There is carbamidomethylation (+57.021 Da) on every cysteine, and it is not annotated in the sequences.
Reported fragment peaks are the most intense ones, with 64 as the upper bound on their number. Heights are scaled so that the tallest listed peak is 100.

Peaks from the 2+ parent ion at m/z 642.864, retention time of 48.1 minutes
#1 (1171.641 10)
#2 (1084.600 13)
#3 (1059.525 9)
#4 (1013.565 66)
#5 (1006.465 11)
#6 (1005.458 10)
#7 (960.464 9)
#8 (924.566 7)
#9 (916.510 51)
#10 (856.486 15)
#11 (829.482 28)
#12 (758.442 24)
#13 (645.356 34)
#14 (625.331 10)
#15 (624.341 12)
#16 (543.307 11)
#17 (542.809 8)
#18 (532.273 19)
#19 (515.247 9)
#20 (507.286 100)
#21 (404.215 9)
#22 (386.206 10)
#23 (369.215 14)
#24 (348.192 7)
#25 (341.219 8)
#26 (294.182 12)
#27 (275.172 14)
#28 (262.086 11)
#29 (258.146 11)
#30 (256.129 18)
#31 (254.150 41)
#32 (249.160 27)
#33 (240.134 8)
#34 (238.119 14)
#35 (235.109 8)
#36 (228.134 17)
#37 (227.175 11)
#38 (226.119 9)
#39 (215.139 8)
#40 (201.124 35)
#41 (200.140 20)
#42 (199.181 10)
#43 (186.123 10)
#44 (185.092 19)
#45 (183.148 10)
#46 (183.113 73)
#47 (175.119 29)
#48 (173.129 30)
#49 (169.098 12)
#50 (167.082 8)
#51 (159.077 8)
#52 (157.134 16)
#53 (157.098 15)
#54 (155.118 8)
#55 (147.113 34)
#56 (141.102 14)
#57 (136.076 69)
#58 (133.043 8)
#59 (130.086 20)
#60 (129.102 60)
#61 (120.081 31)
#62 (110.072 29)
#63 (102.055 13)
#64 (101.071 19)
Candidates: {"LSAPSALLQEQK": 0.99}
Elemental formula: C56H97N15O19
Cleavages seen: 11 of 11
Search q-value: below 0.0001
Explained peaks: 101.071 (imm. Q); 102.055 (imm. E); 129.102 (y(1)-H2O); 130.086 (y(1)-NH3); 141.102 (int. AP-CO); 147.113 (y(1)); 157.098 (int. PS-CO); 159.077 (int. SA); 167.082 (int. PS-H2O); 169.098 (int. AP); 173.129 (a(2)); 183.113 (b(2)-H2O); 185.092 (int. PS); 199.181 (int. LL-CO); 201.124 (b(2)); 227.175 (int. LL); 238.119 (int. SAP-H2O); 254.150 (b(3)-H2O); 256.129 (int. SAP); 258.146 (y(2)-NH3); 275.172 (y(2)); 341.219 (a(4)); 369.215 (b(4)); 386.206 (y(3)-H2O); 404.215 (y(3)); 507.286 (y(9)^2); 515.247 (y(4)-NH3); 532.273 (y(4)); 542.809 (y(10)^2); 543.307 (y(10)^2 13C); 645.356 (y(5)); 758.442 (y(6)); 829.482 (y(7)); 916.510 (y(8)); 1013.565 (y(9)); 1084.600 (y(10)); 1171.641 (y(11))

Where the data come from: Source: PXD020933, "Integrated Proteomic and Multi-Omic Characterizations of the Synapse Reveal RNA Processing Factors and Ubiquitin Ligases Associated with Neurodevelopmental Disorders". Species in the dataset: Homo sapiens and Mus musculus. The protein sample was treated with trypsin for digestion. The mass spectrometer used was Q Exactive, with HCD as the fragmentation method.